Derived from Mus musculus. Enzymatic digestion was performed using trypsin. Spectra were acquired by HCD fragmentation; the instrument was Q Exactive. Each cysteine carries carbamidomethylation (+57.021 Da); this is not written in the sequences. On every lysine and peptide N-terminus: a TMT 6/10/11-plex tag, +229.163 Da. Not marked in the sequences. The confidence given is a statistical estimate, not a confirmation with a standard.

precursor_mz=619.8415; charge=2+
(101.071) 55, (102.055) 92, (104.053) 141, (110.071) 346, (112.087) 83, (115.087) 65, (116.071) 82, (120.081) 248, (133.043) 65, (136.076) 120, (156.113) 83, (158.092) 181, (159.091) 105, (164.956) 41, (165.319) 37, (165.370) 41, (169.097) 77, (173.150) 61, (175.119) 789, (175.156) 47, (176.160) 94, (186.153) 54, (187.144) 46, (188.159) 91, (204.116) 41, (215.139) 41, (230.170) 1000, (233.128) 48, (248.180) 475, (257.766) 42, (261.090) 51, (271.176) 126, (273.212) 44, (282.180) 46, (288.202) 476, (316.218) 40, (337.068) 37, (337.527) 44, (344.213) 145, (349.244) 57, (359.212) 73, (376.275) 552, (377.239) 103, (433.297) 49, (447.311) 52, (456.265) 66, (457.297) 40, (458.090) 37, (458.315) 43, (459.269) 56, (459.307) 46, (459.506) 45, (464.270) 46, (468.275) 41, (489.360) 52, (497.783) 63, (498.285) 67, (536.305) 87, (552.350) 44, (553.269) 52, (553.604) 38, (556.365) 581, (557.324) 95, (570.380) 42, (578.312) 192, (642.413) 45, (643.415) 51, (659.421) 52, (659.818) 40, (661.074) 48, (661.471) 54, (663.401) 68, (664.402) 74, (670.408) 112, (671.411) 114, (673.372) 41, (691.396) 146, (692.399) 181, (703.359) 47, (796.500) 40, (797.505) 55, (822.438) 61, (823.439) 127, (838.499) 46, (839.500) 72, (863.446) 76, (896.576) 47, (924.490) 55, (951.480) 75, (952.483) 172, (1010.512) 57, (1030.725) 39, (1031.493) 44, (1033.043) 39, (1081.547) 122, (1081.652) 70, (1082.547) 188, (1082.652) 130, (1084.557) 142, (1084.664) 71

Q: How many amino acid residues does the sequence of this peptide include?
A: Residue count: 8.

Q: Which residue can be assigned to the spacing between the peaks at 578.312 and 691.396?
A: The difference is 113.084, which corresponds to leucine or isoleucine (L/I), residue mass 113.084.

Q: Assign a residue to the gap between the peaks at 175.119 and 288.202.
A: They sit 113.083 apart, and that matches leucine or isoleucine (L/I) (residue mass 113.084).

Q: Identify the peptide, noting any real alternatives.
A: FSNIMEIR
Confidence: almost certain
Not ruled out: n/a

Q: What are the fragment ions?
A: [(102.055, "imm E"), (104.053, "imm M"), (112.087, "imm R-NH3"), (120.081, "imm F"), (158.092, "y1-NH3"), (175.119, "y1"), (230.170, "tag ion"), (271.176, "y2-NH3"), (288.202, "y2"), (349.244, "a1"), (377.239, "b1"), (464.270, "b2"), (578.312, "b3"), (663.401, "a4"), (691.396, "b4"), (822.438, "b5"), (951.480, "b6")]

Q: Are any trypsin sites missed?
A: No.